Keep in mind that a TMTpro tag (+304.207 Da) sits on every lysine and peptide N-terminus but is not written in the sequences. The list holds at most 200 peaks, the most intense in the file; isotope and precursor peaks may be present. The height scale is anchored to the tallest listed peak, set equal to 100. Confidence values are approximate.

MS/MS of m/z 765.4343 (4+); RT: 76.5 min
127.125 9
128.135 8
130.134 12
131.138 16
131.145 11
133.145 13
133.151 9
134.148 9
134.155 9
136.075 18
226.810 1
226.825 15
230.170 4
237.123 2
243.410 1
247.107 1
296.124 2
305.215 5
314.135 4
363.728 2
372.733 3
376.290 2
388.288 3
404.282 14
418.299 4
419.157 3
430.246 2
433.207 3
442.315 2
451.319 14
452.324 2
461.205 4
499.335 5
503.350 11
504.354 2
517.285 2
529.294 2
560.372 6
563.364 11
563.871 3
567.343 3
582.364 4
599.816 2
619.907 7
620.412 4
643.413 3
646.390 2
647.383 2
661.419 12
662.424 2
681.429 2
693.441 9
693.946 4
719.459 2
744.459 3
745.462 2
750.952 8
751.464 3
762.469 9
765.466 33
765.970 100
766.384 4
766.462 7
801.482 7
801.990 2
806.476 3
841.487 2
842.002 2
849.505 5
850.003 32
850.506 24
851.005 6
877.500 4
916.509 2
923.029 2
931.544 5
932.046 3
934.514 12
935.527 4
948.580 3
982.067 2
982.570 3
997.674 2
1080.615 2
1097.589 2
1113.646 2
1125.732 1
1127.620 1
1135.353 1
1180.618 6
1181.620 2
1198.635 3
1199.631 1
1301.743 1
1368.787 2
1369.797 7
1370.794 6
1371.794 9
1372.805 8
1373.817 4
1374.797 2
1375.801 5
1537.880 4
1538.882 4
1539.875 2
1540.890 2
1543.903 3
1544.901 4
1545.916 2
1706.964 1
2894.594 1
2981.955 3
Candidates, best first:
1. VVGTTNGYTYPTDFLQNKK - 0.99
Formula: C121[13C]21H223N27[15N]6O40
Explained intensity: 52%
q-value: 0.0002
Source protein: Amino acid ABC transporter, periplasmic amino acid-binding (Bd2089, Q6MLC3)
Protein positions: 137-155
Taxon: Bdellovibrio bacteriovorus
Neutral mass: 3057.708 Da
Identified fragments: 127.125 (reporter); 128.135 (reporter); 130.134 (reporter); 131.138 (reporter); 131.145 (reporter); 133.145 (reporter); 133.151 (reporter); 134.148 (reporter); 134.155 (reporter); 136.075 (Y immonium); 296.124 (int(PTD-H2O)); 305.215 (intact tag); 314.135 (int(PTD)); 376.290 (a(1)); 404.282 (b(1)); 442.315 (y(2)++); 451.319 (y(1)); 452.324 (y(1) iso1); 461.205 (int(PTDF)); 499.335 (y(3)++); 503.350 (b(2)); 504.354 (b(2) iso1); 560.372 (b(3)); 563.364 (y(4)++); 563.871 (y(4)++ iso1); 619.907 (y(5)++); 620.412 (y(5)++ iso1); 643.413 (b(4)-H2O); 661.419 (b(4)); 662.424 (b(4) iso1); 693.441 (y(6)++); 693.946 (y(6)++ iso1); 744.459 (b(5)-H2O); 745.462 (b(5)-H2O iso1); 750.952 (y(7)++); 762.469 (b(5)); 801.482 (y(8)++); 801.990 (y(8)++ iso1); 841.487 (y(9)-NH3++); 850.003 (y(9)++); 850.506 (y(9)++ iso1); 851.005 (y(9)++ iso2); 916.509 (b(7)-NH3); 923.029 (y(10)-NH3++); 931.544 (y(10)++); 932.046 (y(10)++ iso1); 982.067 (y(11)++); 982.570 (y(11)++ iso1); 1125.732 (y(4)); 1180.618 (b(9)-NH3); 1181.620 (b(9)-NH3 iso1)

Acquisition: The sample derives from Bdellovibrio bacteriovorus HD100. Conditions of this sample: strain: HD100 and K-12 MG1655; material: cell pellet; genotype: wild type; medium: Ca/HEPES buffer. Cleavage enzyme: trypsin. These spectra were measured on Orbitrap Fusion Lumos.